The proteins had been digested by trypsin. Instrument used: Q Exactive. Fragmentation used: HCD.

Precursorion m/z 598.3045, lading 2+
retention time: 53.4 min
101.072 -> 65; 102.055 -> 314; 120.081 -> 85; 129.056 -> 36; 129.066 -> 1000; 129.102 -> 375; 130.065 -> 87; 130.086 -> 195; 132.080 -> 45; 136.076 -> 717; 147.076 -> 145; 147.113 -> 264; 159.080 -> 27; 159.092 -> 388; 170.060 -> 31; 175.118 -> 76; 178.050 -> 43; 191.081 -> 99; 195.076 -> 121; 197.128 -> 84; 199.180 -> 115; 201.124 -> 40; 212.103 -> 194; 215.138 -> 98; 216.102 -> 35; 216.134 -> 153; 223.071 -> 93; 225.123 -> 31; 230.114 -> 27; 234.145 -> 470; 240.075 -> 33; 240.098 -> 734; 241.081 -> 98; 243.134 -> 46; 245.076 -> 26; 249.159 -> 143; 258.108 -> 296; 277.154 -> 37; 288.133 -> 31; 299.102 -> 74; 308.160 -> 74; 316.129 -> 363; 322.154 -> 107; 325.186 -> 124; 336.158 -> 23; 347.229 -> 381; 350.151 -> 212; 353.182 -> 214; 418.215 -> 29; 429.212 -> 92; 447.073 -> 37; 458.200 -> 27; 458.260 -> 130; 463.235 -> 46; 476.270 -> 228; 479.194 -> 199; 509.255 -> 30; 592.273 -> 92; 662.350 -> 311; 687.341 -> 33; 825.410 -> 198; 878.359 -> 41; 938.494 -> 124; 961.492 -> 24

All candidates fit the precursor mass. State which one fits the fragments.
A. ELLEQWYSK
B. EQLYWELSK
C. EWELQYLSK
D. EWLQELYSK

B. Ion types: b and y; matched: 3 for A, 8 for B, 4 for C and 4 for D.

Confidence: firm
Assignments: 147.113 (y_1+) | 234.145 (y_2+) | 347.229 (y_3+) | 476.270 (y_4+) | 662.350 (y_5+) | 825.410 (y_6+) | 938.494 (y_7+) | 258.108 (b_2+) | 129.102 (y_1-H2O+) | 130.086 (y_1-NH3+) | 216.134 (y_2-H2O+) | 458.260 (y_4-H2O+) | 240.098 (b_2-H2O+) | 241.081 (b_2-NH3+) | 353.182 (b_3-H2O+) | 102.055 (a_1+) | 230.114 (a_2+) | 201.124 (internal LS) | 215.138 (internal EL-CO) | 225.123 (internal EL-H2O) | 243.134 (internal EL) | 249.159 (internal LY-CO) | 277.154 (internal LY) | 288.133 (internal WE-CO) | 316.129 (internal WE) | 322.154 (internal YW-CO) | 350.151 (internal YW) | 429.212 (internal WEL) | 463.235 (internal LYW) | 479.194 (internal YWE) | 592.273 (internal LYWE) | 101.072 (immonium Q) | 136.076 (immonium Y) | 159.092 (immonium W)